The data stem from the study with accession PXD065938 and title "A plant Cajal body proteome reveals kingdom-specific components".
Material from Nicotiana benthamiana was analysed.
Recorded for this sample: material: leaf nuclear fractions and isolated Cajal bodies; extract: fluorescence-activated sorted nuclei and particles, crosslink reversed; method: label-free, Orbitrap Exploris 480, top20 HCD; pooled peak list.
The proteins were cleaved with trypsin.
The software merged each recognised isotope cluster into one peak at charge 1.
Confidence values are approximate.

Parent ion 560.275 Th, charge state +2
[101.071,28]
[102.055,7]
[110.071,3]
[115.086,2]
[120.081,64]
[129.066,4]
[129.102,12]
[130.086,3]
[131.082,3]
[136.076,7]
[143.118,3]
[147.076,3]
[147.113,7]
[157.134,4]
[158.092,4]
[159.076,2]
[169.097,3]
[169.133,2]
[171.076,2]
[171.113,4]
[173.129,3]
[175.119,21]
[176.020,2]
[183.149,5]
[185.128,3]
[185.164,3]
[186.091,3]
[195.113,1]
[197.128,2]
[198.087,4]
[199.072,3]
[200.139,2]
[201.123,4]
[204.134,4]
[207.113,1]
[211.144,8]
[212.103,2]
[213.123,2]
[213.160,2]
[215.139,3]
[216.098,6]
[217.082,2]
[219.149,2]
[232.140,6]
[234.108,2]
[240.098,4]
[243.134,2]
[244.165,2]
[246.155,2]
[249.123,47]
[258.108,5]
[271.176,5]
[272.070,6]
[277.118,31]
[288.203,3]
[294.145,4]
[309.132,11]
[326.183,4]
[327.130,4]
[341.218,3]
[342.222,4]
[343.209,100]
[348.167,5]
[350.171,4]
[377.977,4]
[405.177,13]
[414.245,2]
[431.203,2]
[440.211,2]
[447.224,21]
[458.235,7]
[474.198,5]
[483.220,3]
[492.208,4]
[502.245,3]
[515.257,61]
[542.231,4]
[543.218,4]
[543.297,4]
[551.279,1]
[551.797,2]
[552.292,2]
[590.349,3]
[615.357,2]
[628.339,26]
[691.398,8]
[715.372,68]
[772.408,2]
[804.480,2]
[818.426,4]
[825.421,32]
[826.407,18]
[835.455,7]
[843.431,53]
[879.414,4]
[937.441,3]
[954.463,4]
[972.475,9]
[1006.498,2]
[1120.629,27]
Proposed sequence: FEQSLGDPAR [99%]
PTMs: none | Formula: C48H74N14O17
Matched peaks: 101.071 = imm Q; 102.055 = imm E; 120.081 = imm F; 143.118 = int(LG-CO); 158.092 = y1-NH3; 169.097 = int(PA); 171.113 = int(LG); 173.129 = int(SL-CO); 175.119 = y1; 198.087 = int(QS-H2O); 201.123 = int(SL); 216.098 = int(QS); 240.098 = int(EQ-H2O); 246.155 = y2; 249.123 = a2; 258.108 = int(EQ); 277.118 = b2; 326.183 = y3-NH3; 343.209 = y3; 405.177 = b3; 458.235 = y4; 474.198 = b4-H2O; 492.208 = b4; 515.257 = y5; 628.339 = y6; 715.372 = y7; 825.421 = y8-H2O; 826.407 = y8-NH3; 843.431 = y8; 954.463 = y9-H2O; 972.475 = y9